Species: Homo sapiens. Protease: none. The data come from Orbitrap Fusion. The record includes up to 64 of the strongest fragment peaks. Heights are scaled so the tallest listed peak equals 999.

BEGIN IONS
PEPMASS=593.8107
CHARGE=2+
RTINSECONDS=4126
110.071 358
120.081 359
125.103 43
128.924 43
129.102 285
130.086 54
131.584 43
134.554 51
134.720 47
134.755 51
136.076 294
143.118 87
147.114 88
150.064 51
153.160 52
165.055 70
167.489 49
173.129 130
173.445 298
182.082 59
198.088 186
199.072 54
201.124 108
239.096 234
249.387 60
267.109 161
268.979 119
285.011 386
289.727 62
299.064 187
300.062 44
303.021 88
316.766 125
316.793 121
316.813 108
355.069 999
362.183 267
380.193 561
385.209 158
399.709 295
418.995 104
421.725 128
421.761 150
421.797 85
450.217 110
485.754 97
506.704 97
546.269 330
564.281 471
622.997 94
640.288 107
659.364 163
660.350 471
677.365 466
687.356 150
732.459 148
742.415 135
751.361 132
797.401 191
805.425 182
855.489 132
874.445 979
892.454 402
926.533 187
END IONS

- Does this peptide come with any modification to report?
  No, none.

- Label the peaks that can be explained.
  y1 +Y (182.082); b2 +HE (267.109); b3 +I (380.193); b5 +PS (564.281); b6 +L (677.365); b7 +Q (805.425); b8 +S (892.454); b3-H2O (362.183); b5-H2O (546.269); b8-H2O (874.445); Imm-H (110.071); Imm-Y (136.076)

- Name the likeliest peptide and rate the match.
  HEIPSLQSIY
How sure: 0.99

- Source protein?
  E3 ubiquitin-protein ligase UBR4 (UBR4, Q5T4S7), residues 1113 to 1122.

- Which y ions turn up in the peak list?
  y1.

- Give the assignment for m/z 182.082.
  Identity of m/z 182.082: y1 - the last residue (Y), charge 1+.